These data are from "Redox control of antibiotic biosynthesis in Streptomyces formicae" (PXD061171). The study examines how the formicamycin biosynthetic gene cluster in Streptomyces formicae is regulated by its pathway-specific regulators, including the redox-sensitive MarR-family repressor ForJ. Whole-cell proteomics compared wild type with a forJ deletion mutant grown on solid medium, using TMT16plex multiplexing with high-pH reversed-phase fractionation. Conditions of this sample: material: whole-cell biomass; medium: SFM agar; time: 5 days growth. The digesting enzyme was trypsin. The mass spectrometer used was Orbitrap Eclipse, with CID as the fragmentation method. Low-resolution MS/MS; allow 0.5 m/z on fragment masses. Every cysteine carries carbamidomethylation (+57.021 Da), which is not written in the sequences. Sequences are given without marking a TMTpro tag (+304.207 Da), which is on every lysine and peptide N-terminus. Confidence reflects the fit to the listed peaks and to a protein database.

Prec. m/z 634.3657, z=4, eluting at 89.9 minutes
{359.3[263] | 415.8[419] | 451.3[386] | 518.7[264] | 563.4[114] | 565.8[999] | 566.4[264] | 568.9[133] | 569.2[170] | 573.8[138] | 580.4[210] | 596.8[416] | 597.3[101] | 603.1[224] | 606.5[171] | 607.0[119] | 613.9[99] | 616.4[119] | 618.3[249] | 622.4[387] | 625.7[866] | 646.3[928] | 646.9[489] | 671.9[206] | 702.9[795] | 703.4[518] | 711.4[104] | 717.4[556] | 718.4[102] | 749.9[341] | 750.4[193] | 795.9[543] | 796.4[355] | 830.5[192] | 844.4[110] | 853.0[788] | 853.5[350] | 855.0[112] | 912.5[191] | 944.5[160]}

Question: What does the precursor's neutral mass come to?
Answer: The value is 2533.434 Da, the product of (m/z − 1.00728) and 4.

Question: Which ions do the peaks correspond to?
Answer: 451.3 [y1], 580.4 [y2], 711.4 [y3], 596.8 [y7++], 646.3 [y8++], 702.9 [y9++], 795.9 [y10++], 853.0 [y11++], 569.2 [y11+++], 618.3 [b3], 717.4 [b4], 359.3 [b4++], 830.5 [b5], 944.5 [b6], 622.4 [b8++], 671.9 [b9++], 749.9 [b10++], 855.0 [b12++], 912.5 [b13++], 718.4 [b4 isotope]

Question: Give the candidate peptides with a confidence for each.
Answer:
1) QGQVINWIVRPIDMEK (confidence 99%)

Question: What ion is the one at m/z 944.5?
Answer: m/z 944.5 corresponds to b6, i.e. the first 6 residues (QGQVIN), charge 1+.

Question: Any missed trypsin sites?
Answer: Zero missed sites.

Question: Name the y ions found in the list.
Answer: y1, y2, y3, y7, y8, y9, y10 and y11.

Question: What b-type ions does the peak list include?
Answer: b3, b4, b5, b6, b8, b9, b10, b12 and b13.